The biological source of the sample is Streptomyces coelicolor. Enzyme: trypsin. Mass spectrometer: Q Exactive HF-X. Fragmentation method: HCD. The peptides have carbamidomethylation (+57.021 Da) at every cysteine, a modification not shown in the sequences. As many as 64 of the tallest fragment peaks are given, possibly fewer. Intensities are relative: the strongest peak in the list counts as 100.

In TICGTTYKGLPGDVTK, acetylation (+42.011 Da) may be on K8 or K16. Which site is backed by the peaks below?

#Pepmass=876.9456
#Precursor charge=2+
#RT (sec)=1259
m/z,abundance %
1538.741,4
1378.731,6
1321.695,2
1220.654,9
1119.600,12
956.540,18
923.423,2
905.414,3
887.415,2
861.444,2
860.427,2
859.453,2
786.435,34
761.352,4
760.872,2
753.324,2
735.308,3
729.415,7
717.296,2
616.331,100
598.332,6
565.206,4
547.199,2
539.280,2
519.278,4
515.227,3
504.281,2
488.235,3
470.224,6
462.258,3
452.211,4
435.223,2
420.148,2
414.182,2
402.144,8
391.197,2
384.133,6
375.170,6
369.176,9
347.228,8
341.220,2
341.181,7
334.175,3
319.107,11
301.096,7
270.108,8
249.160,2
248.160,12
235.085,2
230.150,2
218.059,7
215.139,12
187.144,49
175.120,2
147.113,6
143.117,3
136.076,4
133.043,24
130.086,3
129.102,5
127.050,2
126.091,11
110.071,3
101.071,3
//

Looking at y2+ at 248.160, y6+ at 616.331 and y8+ at 786.435, the match is with K8, not with K16. So it is K8: TICGTTYK(+42.01)GLPGDVTK.

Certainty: 0.99
Assigned peaks:
126.091,Imm-K(ac)-NH3
129.102,y1-H2O+
130.086,y1-NH3+
133.043,Imm-C(cam)
136.076,Imm-Y
143.117,Imm-K(ac)
147.113,y1+
187.144,a2+
215.139,b2+
218.059,int CG
230.150,y2-H2O+
248.160,y2+
270.108,int PGD
301.096,int CGT-H2O
319.107,int CGT
334.175,int YK(+42.01)
341.220,int K(+42.01)GL
347.228,y3+
369.176,int PGDV
375.170,b3+
391.197,int YK(+42.01)G
414.182,b4-H2O+
435.223,int TYK(+42.01)
462.258,y4+
470.224,int PGDVT
504.281,int YK(+42.01)GL
515.227,b5-H2O+
519.278,y5+
616.331,y6+
729.415,y7+
760.872,y14-H2O++
786.435,y8+
956.540,y9+
1119.600,y10+
1220.654,y11+
1321.695,y12+
1378.731,y13+
1538.741,y14+